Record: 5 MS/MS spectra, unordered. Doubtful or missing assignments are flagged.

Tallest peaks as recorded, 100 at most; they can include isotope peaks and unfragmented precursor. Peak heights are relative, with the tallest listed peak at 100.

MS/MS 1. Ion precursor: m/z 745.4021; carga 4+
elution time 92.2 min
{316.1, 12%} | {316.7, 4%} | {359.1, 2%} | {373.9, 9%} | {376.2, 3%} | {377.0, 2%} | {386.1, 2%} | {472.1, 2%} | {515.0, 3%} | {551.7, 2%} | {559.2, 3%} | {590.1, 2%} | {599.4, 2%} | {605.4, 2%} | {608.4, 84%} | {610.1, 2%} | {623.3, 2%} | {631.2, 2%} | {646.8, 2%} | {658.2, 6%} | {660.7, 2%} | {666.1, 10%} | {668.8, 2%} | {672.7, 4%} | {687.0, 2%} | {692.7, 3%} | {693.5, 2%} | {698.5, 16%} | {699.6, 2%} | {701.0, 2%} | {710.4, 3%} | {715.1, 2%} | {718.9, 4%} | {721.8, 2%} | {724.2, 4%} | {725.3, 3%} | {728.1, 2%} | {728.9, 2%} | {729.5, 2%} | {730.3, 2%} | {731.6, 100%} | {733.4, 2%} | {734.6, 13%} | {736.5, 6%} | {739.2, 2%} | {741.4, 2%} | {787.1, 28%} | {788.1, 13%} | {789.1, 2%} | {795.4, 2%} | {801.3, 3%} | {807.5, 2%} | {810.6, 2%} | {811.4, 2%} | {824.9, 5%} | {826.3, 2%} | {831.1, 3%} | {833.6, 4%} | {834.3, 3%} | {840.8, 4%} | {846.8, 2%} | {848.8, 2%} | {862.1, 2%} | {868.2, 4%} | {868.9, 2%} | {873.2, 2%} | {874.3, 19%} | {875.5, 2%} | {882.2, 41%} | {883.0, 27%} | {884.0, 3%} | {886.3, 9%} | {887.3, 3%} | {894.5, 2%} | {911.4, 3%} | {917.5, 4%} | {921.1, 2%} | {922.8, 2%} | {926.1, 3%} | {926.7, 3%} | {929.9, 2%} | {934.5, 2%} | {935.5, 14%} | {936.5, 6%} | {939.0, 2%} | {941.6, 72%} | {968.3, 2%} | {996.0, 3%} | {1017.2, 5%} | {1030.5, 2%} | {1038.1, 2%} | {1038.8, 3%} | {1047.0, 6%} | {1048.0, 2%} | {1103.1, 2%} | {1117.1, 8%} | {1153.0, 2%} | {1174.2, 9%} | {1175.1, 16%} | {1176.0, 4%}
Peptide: (tmt)-ETVVEVPQVTWEDIGGLEDVK(tmt)R with a sodium ion in place of a proton (+21.982 Da) (unlocalised) - 0.90
Protein match: Transitional endoplasmic reticulum ATPase (Vcp, Q01853)
Interpreted peaks: y3+ (631.2); y3++ (316.1); y4++ (373.9); y9++ (608.4); y14++ (934.5); y16++ (1047.0); y16+++ (698.5); y17+++ (731.6); y21+++ (874.3); b1+ (359.1); b3+ (559.2); b4+ (658.2); b5+ (787.1); b6+ (886.3); b13++ (882.2); b19++ (1174.2); y15+++ or y10++ (666.1); b5+ 13C (788.1); b6+ 13C (887.3)

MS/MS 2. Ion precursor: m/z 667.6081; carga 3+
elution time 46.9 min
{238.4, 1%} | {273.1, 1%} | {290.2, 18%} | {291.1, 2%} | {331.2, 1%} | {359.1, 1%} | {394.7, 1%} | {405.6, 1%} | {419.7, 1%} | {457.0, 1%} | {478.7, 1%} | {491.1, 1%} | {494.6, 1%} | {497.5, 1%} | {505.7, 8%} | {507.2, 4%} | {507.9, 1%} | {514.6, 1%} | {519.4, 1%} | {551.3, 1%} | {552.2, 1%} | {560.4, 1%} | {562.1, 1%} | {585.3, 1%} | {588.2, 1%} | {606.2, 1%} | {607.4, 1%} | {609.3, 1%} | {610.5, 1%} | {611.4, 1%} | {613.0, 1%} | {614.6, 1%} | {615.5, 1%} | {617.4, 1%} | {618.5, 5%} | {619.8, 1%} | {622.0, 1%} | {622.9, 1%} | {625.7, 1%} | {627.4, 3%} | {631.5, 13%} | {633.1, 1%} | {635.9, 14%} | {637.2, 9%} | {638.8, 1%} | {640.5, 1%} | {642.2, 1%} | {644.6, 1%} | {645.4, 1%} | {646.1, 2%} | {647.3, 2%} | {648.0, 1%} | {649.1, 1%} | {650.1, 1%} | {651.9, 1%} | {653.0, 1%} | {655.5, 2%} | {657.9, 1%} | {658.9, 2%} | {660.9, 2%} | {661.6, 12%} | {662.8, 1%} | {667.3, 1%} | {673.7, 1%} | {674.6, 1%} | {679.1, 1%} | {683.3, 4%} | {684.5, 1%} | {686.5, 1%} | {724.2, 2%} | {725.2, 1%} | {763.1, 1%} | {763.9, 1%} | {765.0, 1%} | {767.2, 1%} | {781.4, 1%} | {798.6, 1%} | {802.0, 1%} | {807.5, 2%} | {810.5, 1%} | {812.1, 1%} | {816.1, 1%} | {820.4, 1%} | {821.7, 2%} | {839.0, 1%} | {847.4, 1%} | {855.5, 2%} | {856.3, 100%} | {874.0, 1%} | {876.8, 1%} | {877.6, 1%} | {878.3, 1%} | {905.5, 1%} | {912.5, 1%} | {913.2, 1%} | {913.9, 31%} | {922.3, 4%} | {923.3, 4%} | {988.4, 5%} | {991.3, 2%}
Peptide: (tmt)-EC(cam)C(cam)HGDLLEC(cam)ADDR plus a sodium ion in place of a proton (+21.982 Da), site not determined - 0.40 or something unlisted - 0.60
Interpreted peaks: y2+ (290.2); y5+ (635.9); b6++ (505.7); b8++ (618.5); b12++ (856.3); b13++ (913.9); p-H2O+++ (661.6)

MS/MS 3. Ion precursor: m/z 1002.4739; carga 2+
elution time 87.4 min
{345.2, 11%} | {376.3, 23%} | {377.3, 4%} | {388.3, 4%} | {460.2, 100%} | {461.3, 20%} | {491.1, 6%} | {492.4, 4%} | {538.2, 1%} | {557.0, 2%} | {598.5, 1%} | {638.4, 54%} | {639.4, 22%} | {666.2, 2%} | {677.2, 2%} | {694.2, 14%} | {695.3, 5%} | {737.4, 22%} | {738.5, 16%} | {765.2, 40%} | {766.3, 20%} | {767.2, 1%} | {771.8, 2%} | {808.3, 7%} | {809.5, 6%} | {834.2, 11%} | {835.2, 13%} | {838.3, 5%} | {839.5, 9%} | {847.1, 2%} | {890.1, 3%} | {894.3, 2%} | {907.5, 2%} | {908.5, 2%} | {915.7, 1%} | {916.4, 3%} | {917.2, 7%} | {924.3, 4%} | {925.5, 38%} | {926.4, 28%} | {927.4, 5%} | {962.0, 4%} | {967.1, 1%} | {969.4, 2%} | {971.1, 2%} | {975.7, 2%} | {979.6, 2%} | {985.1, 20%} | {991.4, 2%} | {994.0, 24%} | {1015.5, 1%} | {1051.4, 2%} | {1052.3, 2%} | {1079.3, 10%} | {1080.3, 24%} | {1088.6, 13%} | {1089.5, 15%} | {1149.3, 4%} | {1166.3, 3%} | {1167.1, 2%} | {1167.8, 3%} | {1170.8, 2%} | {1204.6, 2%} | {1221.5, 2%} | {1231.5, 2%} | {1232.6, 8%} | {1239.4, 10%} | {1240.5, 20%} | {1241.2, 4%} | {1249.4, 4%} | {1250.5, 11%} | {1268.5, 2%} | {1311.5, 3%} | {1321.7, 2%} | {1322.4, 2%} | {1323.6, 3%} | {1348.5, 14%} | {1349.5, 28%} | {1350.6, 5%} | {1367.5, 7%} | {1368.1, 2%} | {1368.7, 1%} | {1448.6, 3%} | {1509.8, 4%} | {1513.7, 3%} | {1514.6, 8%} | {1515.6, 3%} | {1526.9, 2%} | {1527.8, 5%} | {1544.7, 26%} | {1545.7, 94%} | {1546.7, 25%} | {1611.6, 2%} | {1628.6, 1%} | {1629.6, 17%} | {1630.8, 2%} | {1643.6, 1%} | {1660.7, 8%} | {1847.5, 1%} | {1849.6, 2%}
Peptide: (tmt)-DDPHAC(triox)YSTVFDK(tmt) - 0.90
Elemental formula: C81[13C]8H132N18[15N]2O30S; Bonds covered: 11 of 12; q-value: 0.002; Protein match: Albumin (ALB, P02769)
Interpreted peaks: y1+ (376.3); y2+ (491.1); y3+ (638.4); y4+ (737.4); y6+ (925.5); y7+ (1088.6); y11+ (1544.7); b1+ (345.2); b2+ (460.2); b4+ (694.2); b5+ (765.2); b6+ (916.4); b7+ (1079.3); b8+ (1166.3); b11+ (1513.7); y6-H2O+ (907.5); y11-NH3+ (1527.8); b10-H2O+ (1348.5); b10-NH3+ (1349.5); a7+ (1051.4); y8+ or a9+ (1239.4); y1+ 13C (377.3); b2+ 13C (461.3); y3+ 13C (639.4); b4+ 13C (695.3); b5+ 13C (766.3); y6+ 13C (926.4); b10-NH3+ 13C (1350.6)

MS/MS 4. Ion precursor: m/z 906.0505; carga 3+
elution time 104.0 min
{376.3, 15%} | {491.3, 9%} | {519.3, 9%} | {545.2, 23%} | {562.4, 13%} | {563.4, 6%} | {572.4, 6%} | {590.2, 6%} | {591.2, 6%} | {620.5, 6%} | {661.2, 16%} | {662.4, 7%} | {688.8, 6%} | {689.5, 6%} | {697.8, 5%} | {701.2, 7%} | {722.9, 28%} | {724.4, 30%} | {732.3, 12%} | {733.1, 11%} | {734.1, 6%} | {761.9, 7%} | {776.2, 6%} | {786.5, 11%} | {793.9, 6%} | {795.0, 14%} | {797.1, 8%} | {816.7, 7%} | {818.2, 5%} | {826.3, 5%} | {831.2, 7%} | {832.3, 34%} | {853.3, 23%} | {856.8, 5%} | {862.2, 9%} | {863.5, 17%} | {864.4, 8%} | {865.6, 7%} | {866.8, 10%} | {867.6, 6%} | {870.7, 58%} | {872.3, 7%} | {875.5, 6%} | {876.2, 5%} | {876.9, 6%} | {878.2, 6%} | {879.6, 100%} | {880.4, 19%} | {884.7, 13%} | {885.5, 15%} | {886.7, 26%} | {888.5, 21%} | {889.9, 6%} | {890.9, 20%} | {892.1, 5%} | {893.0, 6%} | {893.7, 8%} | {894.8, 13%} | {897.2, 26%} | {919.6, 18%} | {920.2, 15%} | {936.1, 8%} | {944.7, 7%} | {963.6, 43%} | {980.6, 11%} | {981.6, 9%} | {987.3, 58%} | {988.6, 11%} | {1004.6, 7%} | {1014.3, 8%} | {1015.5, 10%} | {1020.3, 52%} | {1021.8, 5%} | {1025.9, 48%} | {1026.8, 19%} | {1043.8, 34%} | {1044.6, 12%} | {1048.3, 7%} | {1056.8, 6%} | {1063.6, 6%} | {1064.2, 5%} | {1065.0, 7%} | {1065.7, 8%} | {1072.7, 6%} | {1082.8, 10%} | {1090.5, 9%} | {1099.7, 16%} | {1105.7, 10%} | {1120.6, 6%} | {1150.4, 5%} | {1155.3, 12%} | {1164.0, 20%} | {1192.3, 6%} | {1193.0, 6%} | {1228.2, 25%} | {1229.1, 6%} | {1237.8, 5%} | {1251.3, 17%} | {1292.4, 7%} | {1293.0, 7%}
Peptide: (tmt)-DNLTLW(diox)TSDSAGEEC(cam)DAAEGAEN - 0.35 or something unlisted - 0.65
Interpreted peaks: y5+ (519.3); y6+ (590.2); y7+ (661.2); y8+ (776.2); y12+ (1251.3); b3+ (572.4); b5+ (786.5); b6+ (1004.6); b7+ (1105.7); b12++ (761.9); b14++ (890.9); b18++ (1099.7); b19++ (1164.0); b21++ (1228.2); b11-H2O++ (724.4); b18-H2O++ (1090.5); y7+ 13C (662.4)

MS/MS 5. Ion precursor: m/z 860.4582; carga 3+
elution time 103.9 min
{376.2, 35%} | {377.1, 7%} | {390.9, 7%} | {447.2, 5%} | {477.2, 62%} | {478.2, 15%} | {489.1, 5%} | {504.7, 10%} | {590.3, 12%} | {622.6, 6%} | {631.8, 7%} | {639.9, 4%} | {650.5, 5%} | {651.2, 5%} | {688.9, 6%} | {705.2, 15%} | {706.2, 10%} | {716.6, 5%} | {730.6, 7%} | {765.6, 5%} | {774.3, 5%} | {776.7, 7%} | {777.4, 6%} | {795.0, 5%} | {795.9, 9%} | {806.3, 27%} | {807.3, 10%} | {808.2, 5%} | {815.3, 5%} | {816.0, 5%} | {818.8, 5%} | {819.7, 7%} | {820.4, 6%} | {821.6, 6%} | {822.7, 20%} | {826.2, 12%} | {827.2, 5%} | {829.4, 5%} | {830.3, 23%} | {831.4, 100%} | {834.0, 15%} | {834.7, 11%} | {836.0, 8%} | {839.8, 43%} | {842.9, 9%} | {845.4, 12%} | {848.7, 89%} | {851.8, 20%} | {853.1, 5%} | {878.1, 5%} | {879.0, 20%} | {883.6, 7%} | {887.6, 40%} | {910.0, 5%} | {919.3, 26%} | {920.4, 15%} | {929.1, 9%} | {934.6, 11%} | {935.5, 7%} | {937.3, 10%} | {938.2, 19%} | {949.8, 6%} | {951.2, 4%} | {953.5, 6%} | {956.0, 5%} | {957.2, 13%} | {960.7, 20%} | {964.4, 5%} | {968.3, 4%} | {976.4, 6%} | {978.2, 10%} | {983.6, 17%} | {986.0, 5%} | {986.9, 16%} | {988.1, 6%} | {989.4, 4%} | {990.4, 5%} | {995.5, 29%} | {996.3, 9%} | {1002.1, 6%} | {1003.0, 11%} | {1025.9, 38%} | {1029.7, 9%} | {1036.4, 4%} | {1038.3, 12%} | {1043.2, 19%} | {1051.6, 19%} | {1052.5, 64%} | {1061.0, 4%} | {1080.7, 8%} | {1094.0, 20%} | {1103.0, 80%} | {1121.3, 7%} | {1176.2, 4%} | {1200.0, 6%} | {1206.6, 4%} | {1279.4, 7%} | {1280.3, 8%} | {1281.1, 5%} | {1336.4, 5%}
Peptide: no confident match

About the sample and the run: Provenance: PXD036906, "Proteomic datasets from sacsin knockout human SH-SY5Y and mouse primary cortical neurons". In terms of species, the sample is from Mus musculus. Digestion: trypsin. The fragments were produced by CID. Fragment tolerance: 0.5 m/z.